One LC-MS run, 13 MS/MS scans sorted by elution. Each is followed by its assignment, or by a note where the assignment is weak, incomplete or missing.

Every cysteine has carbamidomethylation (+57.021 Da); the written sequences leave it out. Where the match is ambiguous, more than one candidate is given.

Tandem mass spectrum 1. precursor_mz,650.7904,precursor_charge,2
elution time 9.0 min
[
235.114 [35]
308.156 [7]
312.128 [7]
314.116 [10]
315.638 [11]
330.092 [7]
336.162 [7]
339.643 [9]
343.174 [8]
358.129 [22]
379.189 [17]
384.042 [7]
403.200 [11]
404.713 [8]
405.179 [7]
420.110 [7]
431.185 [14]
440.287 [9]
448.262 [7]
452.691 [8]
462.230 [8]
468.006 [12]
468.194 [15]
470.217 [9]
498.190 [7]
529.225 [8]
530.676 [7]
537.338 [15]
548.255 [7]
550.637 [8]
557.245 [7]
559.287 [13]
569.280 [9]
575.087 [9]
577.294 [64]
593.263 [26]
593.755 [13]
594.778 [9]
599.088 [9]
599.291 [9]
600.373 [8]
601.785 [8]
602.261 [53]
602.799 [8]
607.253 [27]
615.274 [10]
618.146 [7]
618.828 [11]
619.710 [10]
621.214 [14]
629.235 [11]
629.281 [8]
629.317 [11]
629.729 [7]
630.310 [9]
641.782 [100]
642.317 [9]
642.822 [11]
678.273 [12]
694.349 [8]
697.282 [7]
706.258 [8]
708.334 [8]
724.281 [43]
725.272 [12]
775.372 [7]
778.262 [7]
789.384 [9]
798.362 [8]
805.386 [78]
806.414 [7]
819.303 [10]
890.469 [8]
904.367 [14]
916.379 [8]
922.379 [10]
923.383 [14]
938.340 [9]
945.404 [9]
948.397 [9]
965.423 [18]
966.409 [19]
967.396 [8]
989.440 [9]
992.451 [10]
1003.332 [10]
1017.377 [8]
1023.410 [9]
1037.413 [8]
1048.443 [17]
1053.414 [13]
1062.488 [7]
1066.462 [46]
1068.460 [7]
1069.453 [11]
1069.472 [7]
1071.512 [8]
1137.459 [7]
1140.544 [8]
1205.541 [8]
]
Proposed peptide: PHTCPMPTMTK 0.99
Modified residues: only the fixed ones
Monoisotopic mass: 1299.5774 Da
Error: -8.6 ppm
Matched intensity: 44%
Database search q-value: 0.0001
Neutral mass: 1299.566 Da
Cleavage: one end was not made by the enzyme
Ions assigned: precursor-H2O++ at 641.78, y7 at 805.39, y5 at 577.29, y10++ at 602.26, y9 at 1066.46, b6 at 724.28, b2 at 235.11, y10-H2O++ at 593.26, y8 at 965.42, y9-H2O at 1048.44, b8-H2O at 904.37, y5-H2O at 559.29, y10-NH3++ at 593.76, b9 at 1053.41, y7++ at 403.20, b8 at 922.38, y8-NH3 at 948.40, b8-H2O++ at 452.69, y4-H2O at 462.23, y6 at 708.33, b3 at 336.16

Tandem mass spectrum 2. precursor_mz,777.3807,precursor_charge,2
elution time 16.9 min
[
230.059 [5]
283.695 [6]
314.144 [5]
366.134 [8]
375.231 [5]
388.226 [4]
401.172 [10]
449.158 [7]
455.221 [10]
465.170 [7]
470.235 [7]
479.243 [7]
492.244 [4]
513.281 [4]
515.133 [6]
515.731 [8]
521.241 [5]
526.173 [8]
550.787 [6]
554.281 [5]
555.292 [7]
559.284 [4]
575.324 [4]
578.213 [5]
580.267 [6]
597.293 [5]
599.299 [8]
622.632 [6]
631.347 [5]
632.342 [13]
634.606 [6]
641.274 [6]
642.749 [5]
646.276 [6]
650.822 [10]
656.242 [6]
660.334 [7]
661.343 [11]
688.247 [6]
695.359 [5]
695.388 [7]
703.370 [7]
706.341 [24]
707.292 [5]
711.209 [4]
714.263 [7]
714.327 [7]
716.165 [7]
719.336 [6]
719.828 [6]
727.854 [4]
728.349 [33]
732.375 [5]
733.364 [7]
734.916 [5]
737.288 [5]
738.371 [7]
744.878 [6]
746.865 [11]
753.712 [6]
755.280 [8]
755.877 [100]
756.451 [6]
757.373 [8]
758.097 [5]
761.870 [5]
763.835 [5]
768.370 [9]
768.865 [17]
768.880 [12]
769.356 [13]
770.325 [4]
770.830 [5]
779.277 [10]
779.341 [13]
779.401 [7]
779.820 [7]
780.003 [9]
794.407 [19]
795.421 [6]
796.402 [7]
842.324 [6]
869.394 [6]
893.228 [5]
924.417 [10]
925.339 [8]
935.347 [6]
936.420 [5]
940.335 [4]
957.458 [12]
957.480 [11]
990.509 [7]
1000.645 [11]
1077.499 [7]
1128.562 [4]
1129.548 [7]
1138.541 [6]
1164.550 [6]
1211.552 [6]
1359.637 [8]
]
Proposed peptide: VPNDK(+43.01)YYGAQTVR 0.35
Neutral mass: 1552.747 Da
Ions assigned: y7 at 794.41, precursor-NH3++ at 768.88, y8 at 957.48, precursor-H2O++ at 768.37, y8-H2O++ at 470.24, y8++ at 479.24, y12-NH3++ at 719.34, b5-NH3 at 580.27, y3 at 375.23, y6 at 631.35, b5 at 597.29, y12++ at 727.85, y9 at 1128.56

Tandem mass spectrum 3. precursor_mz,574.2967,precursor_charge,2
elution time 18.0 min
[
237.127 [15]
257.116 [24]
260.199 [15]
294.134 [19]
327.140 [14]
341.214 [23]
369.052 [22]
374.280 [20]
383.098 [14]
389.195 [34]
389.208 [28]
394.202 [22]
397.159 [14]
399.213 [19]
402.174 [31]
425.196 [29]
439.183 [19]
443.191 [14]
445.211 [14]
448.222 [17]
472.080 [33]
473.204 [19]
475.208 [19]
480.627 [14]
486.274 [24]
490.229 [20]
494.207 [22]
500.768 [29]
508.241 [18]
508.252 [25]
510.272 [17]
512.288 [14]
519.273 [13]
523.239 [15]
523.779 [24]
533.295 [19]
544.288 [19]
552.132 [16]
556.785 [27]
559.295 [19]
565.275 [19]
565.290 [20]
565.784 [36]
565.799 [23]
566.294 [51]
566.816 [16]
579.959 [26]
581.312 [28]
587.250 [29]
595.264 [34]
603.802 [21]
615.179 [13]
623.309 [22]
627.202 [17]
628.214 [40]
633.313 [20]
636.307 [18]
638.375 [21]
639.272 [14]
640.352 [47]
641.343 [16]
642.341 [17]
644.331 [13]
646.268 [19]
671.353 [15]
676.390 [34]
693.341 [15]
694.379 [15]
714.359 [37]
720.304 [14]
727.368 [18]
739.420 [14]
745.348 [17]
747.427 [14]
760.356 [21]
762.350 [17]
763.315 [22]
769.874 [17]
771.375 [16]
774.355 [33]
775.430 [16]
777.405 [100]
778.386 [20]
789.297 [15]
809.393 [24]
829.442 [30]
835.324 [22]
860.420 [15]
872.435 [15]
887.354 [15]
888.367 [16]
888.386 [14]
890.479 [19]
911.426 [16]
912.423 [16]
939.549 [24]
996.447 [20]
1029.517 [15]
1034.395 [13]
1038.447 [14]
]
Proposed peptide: EQLHQLHSR 0.95
Modified residues: none
Monoisotopic mass: 1146.5894 Da
Error: -9.2 ppm
Matched intensity: 17%
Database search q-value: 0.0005
Neutral mass: 1146.579 Da
Cleavage: one end was not made by the enzyme
Ions assigned: y6 at 777.41, y5 at 640.35, precursor-NH3++ at 565.78, y8-H2O++ at 500.77, y6++ at 389.21, b4 at 508.25, precursor-H2O++ at 565.29, y7 at 890.48, y3 at 399.21, b5 at 636.31, y4 at 512.29

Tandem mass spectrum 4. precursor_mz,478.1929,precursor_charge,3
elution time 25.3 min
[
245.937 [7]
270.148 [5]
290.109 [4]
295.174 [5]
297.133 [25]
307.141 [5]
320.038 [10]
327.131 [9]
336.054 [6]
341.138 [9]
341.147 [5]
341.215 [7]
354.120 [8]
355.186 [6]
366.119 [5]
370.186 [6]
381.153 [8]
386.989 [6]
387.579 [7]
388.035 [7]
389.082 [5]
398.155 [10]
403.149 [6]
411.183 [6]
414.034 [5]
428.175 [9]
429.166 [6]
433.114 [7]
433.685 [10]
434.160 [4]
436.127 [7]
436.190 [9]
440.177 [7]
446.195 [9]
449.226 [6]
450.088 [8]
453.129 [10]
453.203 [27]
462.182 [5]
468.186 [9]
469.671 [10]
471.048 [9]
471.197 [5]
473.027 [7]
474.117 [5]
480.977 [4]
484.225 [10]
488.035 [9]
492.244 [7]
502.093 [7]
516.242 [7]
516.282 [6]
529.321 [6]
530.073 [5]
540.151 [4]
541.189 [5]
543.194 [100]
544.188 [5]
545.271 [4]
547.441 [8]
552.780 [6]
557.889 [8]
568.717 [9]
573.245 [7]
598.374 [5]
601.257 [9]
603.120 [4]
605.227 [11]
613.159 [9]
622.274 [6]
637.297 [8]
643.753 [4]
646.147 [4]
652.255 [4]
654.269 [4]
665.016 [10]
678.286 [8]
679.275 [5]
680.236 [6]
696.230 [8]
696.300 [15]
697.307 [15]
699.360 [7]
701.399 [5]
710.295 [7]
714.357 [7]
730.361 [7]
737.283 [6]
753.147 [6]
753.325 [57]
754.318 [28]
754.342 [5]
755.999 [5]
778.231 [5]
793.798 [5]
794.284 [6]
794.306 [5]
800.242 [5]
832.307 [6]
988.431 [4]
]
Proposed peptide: QWMD(-18.01)HGGWYDR 0.80
Neutral mass: 1431.557 Da
Ions assigned: b4 at 543.19, y6 at 753.33, y3 at 453.20, b2-H2O at 297.13, y5 at 696.30, b3-H2O at 428.18, y3-NH3 at 436.19, y5-H2O at 678.29, y4-NH3 at 622.27, b3-NH3 at 429.17, b6 at 737.28, internal MD(-18.01)H at 366.12, y5-NH3 at 679.28, b7 at 794.31, y10-H2O++ at 643.75

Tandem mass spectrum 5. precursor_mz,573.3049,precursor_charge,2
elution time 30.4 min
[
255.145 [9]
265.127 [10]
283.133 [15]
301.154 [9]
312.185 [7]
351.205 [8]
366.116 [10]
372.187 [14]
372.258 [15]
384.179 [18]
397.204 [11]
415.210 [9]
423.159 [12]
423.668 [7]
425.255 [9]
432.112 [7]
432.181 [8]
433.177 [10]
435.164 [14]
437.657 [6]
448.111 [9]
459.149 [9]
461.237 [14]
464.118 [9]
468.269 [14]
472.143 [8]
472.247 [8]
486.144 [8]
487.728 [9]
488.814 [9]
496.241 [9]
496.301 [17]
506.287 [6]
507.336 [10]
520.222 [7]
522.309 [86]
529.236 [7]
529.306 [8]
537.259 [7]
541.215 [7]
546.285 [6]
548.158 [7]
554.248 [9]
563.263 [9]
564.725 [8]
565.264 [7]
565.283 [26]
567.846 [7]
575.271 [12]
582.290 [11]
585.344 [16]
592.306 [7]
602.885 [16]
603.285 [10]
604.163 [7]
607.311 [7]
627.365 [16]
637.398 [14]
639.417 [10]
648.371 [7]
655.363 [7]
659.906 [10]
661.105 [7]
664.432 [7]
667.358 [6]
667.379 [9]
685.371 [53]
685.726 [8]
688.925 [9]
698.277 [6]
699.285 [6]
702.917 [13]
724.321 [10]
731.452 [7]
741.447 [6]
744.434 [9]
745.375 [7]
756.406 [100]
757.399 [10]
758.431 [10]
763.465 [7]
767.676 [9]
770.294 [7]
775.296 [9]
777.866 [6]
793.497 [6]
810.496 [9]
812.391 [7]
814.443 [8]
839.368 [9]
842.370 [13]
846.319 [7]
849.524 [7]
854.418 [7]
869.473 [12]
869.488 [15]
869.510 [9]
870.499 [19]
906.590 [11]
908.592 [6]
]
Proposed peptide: EFIAYPHLR 0.99
Modified residues: none
Monoisotopic mass: 1144.6029 Da
Error: -6.7 ppm
Matched intensity: 25%
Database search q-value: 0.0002
Neutral mass: 1144.595 Da
Cleavage: one end was not made by the enzyme
Ions assigned: y6 at 756.41, y4 at 522.31, y5 at 685.37, y7 at 869.49, b4 at 461.24, b3-H2O at 372.19, y3 at 425.26

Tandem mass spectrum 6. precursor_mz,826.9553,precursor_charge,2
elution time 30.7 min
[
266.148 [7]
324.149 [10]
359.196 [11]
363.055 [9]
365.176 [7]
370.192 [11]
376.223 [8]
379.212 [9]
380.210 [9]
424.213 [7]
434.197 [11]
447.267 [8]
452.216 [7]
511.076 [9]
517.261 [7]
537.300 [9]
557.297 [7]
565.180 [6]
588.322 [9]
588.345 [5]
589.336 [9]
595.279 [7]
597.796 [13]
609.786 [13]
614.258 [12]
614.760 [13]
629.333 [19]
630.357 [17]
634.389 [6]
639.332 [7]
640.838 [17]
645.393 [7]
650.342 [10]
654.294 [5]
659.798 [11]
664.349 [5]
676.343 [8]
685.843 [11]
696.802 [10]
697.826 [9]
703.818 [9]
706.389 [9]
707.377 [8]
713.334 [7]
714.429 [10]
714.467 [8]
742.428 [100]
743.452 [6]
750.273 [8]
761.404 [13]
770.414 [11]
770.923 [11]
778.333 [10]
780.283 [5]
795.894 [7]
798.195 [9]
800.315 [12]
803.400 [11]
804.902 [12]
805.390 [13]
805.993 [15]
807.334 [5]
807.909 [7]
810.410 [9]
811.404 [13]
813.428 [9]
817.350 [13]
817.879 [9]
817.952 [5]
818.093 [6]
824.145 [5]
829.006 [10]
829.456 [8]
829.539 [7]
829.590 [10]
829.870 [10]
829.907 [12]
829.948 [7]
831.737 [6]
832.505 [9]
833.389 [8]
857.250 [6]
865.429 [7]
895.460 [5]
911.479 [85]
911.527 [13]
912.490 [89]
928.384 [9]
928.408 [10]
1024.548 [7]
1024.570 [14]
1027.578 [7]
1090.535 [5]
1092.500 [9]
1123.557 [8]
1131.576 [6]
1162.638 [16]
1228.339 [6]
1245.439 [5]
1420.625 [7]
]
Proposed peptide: LQLHHLPPEQLATR 0.60
Neutral mass: 1651.896 Da
Ions assigned: b6 at 742.43, y8 iso1 at 912.49, y8 at 911.48, y11-H2O++ at 640.84, y9 at 1024.57, y13-H2O++ at 761.40, y13++ at 770.41, a6 at 714.43, b10-H2O++ at 588.32, y12++ at 706.39, y5 at 588.35, precursor-H2O++ at 817.95

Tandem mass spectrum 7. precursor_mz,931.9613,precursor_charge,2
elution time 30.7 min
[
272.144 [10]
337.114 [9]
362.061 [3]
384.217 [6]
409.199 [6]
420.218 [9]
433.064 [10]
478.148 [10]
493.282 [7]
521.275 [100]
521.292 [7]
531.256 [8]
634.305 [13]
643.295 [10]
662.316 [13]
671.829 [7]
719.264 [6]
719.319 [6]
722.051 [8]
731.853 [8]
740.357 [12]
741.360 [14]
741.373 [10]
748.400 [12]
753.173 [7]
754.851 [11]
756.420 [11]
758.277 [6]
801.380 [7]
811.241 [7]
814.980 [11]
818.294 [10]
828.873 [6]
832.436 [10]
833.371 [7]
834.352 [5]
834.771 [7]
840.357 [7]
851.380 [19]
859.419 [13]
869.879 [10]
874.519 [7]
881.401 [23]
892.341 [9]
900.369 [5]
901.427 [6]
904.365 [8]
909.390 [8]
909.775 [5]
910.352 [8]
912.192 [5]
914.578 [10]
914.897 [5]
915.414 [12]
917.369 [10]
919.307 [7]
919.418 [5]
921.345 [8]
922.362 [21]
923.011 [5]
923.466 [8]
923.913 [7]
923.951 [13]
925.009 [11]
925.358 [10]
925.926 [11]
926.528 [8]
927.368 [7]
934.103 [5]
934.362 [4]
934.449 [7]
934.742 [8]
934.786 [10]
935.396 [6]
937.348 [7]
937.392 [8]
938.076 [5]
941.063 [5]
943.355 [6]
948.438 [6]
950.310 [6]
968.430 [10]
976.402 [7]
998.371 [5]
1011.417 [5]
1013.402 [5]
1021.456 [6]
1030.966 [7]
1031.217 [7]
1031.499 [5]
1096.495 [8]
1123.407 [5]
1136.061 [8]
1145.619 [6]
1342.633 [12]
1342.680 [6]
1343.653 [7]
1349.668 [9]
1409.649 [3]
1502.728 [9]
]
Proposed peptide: GNVIHPDVVVNGGQDQSK 0.50
Neutral mass: 1861.908 Da
Ions assigned: b5 at 521.28, y6 at 662.32, y14++ at 740.36, y9-NH3 at 915.41, b8 at 832.44, precursor-NH3++ at 923.47, y14-NH3++ at 731.85, a5 at 493.28, y8 at 833.37, y13++ at 671.83, y7 at 719.32, b4 at 384.22, y13 at 1342.68, y10 at 1031.50

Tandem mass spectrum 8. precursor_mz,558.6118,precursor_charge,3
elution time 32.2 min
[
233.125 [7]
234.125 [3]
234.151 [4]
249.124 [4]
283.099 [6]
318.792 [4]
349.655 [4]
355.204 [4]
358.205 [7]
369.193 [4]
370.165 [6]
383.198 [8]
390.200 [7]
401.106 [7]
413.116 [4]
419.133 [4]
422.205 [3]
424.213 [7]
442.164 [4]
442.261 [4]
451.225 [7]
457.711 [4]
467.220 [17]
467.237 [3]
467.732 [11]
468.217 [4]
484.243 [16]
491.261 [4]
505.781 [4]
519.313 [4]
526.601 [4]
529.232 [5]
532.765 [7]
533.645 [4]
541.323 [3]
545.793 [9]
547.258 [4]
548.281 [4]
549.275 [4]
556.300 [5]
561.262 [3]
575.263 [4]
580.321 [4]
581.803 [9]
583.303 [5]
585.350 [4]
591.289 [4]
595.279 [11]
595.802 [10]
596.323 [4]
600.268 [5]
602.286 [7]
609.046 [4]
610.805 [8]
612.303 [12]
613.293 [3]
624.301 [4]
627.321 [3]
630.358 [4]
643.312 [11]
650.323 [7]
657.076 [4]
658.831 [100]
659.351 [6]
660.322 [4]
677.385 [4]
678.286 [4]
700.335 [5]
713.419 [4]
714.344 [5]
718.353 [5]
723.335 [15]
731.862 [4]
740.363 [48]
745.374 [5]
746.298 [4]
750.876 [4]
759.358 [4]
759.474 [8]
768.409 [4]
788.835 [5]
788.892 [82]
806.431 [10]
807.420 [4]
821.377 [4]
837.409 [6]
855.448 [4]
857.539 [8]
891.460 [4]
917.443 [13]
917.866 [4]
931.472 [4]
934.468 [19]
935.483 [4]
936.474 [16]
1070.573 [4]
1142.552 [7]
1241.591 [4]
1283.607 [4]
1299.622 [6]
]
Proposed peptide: PPYPERPPQQPPDR 0.99
Modified residues: none
Monoisotopic mass: 1672.8322 Da
Error: -11.1 ppm
Matched intensity: 53%
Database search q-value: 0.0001
Neutral mass: 1672.814 Da
Cleavage: one end was not made by the enzyme
Ions assigned: y11++ at 658.83, y13++ at 788.89, b6 at 740.36, b8 at 934.47, y4-NH3 at 467.22, y4 at 484.24, b6-NH3 at 723.34, b8-NH3 at 917.44, y5 at 612.30, internal PYPER at 643.31, y8++ at 467.73, y5-NH3 at 595.28, b10++ at 595.80, y9++ at 545.79, internal PER at 383.20, internal PPQQ at 451.23, y11-NH3++ at 650.32, b7 at 837.41, y3-NH3 at 370.17, y11-NH3 at 1299.62, y3-H2O at 369.19, y12-NH3++ at 731.86

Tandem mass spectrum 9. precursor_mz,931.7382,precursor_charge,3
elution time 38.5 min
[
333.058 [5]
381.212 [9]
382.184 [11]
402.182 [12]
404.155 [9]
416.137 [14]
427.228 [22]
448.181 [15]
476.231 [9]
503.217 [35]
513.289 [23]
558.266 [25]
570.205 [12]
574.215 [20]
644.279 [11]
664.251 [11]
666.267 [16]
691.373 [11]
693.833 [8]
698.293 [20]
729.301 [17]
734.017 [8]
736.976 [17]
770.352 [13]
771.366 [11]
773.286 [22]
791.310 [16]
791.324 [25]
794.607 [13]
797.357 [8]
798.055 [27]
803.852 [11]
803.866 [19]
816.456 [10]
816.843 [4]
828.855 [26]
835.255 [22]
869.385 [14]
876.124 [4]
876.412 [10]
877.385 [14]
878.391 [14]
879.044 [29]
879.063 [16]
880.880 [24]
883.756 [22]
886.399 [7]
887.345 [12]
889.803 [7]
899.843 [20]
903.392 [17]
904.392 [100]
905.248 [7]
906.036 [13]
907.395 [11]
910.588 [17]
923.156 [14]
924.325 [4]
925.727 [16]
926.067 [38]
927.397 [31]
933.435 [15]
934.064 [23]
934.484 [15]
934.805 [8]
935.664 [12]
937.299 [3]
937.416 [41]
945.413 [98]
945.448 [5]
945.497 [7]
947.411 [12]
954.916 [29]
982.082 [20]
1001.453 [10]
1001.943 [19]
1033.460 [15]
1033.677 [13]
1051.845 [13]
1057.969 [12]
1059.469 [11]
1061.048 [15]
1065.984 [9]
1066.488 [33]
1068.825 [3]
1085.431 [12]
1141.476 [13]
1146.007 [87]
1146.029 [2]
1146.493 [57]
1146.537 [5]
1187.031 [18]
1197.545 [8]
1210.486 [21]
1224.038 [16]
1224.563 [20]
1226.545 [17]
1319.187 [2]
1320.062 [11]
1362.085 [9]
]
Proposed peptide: ASGMGVCQLPGESHYVSFDGSN(+0.98)HSIR 0.80
Neutral mass: 2792.193 Da
Ions assigned: b9 at 904.39, y17++ at 945.41, y20++ at 1146.01, precursor-NH3+++ at 926.07, b6 at 503.22, b16-NH3++ at 828.86, b8 at 791.32, b17++ at 880.88, b8-H2O at 773.29, y14++ at 803.87, y18++ at 1001.94, y21-NH3++ at 1187.03, y22++ at 1224.04, precursor-H2O+++ at 925.73, y9 at 1033.46, b22++ at 1141.48, y7 at 771.37, b10 at 1001.45, b5 at 404.16, y19++ at 1065.98, y8 at 886.40

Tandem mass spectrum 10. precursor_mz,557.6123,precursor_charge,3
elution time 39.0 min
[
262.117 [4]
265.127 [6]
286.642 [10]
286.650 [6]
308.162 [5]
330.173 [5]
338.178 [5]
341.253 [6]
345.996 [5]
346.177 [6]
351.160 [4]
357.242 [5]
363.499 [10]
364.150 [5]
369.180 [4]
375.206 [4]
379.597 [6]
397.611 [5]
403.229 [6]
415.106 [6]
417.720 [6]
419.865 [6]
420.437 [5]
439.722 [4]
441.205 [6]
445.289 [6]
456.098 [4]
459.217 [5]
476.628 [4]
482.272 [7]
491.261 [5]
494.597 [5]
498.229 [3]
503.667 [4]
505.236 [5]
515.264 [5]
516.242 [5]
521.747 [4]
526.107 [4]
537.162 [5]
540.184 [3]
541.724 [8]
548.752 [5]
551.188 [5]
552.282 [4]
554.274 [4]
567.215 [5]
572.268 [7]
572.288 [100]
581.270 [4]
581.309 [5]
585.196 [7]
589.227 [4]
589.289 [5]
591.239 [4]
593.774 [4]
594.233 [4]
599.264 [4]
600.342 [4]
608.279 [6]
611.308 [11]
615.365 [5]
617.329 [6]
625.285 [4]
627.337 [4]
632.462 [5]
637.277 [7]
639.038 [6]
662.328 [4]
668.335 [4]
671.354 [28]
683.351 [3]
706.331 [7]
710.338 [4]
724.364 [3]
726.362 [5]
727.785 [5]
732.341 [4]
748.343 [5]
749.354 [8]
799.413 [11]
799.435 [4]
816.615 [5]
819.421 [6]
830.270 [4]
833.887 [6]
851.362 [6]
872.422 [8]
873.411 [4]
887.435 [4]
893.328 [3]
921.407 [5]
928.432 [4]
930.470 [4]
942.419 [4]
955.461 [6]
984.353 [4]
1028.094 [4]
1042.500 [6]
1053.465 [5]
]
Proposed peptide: unknown
Neutral mass: 1669.815 Da

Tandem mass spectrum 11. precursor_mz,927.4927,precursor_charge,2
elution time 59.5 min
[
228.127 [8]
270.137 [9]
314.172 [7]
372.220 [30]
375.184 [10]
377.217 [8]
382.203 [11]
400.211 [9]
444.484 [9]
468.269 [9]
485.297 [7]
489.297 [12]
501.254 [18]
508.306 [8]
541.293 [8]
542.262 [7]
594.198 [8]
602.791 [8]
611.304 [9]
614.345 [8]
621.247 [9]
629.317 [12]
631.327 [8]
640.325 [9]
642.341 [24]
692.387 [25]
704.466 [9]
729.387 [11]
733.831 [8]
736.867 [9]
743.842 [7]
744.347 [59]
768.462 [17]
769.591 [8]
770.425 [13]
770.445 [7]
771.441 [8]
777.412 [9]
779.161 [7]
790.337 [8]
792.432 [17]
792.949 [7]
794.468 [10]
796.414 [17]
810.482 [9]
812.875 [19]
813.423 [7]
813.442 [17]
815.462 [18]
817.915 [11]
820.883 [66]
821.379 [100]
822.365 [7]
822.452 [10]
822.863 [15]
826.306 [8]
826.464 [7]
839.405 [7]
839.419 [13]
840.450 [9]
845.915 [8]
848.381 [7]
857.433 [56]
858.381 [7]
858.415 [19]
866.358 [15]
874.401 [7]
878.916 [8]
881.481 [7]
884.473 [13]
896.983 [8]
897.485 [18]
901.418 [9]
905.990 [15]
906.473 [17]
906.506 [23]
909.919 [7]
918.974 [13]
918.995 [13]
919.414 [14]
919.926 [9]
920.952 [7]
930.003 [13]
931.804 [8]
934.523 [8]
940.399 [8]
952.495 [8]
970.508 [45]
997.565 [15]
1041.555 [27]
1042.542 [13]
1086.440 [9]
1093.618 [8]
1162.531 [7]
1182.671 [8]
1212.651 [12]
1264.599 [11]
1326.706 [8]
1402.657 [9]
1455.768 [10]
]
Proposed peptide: NITALEK(+43.01)AILDQEGPAK 0.40
Neutral mass: 1852.971 Da
Ions assigned: y7 at 744.35, y8 at 857.43, y9 at 970.51, y4 at 372.22, y10 at 1041.56, b6 at 642.34, y5 at 501.25, b7-NH3 at 796.41, b7 at 813.44, b9 at 997.57, precursor-NH3++ at 919.00, y8-H2O at 839.42, b8 at 884.47, y11 at 1212.65, y6 at 629.32, b4-H2O at 382.20, y6-H2O at 611.30, b4 at 400.21, b10-NH3 at 1093.62, a6 at 614.35, b16-NH3++ at 845.92, y9-H2O at 952.50

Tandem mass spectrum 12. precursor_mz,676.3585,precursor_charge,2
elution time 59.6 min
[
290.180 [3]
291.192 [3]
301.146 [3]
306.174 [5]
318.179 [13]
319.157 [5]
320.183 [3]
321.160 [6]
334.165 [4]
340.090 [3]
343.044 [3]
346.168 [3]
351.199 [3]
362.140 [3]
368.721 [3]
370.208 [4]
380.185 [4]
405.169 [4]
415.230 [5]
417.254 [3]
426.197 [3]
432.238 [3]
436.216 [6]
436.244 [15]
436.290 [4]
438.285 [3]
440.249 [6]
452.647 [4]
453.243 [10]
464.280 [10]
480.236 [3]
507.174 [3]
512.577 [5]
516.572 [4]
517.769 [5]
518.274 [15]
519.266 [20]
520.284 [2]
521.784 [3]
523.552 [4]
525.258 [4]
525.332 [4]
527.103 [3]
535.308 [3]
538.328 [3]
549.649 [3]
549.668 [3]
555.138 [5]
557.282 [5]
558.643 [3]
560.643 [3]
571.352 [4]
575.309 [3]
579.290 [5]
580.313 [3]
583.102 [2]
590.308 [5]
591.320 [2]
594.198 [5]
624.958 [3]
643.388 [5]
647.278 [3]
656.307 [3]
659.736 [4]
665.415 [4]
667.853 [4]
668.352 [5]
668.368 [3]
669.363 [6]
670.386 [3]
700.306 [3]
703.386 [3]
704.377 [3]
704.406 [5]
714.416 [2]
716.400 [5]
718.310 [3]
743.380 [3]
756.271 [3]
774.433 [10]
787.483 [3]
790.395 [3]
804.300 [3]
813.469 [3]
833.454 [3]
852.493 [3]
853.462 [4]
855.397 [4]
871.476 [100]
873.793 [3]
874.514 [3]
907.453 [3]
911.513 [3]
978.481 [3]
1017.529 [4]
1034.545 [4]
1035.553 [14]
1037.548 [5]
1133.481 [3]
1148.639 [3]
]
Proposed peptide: FGIYPALASLN(+0.98)GK 0.95
Modified residues: deamidation on N11
Monoisotopic mass: 1350.7184 Da
Error: -11.8 ppm
Matched intensity: 40%
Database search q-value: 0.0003
Neutral mass: 1350.702 Da
Ions assigned: y9 at 871.48, y5 at 519.27, y9++ at 436.24, b3 at 318.18, y8 at 774.43, internal PALAS at 440.25, y3 at 319.16, y6 at 590.31, precursor-NH3++ iso1 at 668.35, y10++ at 517.77, precursor-NH3++ at 667.85, y9-H2O at 853.46, y10-NH3 at 1017.53, y10 at 1034.55, y3-H2O at 301.15, a3 at 290.18, y7 at 703.39, y4 at 432.24, b8 at 833.45

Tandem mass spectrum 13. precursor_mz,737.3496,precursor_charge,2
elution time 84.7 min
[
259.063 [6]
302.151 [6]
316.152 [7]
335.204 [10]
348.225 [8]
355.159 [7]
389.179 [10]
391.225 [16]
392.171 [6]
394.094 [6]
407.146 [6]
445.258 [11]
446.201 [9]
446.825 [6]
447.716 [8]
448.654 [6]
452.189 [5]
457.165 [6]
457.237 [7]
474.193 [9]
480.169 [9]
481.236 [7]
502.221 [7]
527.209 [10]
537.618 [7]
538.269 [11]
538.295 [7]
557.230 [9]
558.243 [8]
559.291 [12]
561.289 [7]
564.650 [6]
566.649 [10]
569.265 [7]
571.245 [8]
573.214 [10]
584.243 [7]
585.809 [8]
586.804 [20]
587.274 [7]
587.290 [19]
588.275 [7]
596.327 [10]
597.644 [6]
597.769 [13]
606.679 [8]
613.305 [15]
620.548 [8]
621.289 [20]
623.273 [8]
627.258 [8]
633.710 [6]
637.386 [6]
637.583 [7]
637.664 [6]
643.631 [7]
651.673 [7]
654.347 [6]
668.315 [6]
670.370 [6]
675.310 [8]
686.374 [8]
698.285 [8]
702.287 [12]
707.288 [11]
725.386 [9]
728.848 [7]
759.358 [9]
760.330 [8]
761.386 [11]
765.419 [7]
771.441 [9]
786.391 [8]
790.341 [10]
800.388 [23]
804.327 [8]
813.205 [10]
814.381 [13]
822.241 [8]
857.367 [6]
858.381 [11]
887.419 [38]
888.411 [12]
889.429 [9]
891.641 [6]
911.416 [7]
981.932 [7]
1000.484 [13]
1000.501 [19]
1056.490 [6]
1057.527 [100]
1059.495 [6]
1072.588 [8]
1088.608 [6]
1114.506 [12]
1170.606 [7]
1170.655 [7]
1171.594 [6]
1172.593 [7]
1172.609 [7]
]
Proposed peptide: N(+0.98)GMIGLSDFFFPK 0.95
Modified residues: deamidation on N1
Monoisotopic mass: 1472.7010 Da
Error: -11.1 ppm
Matched intensity: 27%
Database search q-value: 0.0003
Neutral mass: 1472.685 Da
Ions assigned: y9 at 1057.53, y7 at 887.42, y6 at 800.39, y8 at 1000.50, y3 at 391.23, b5 at 474.19, a5 at 446.20, internal DFFF at 557.23, y10++ at 585.81, y10 at 1170.61, b6-H2O at 569.27, b6 at 587.27, y4 at 538.30, b5-NH3 at 457.17, internal GMI at 302.15

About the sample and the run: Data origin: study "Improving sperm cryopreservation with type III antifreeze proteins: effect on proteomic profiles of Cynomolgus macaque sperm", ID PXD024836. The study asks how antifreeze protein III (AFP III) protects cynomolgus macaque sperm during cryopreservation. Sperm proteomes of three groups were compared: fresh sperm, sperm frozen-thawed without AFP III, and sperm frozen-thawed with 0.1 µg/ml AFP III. Recorded for this sample: organism: Macaca fascicularis; material: sperm. The protein sample was treated with trypsin for digestion. Acquisition was done on timsTOF Pro.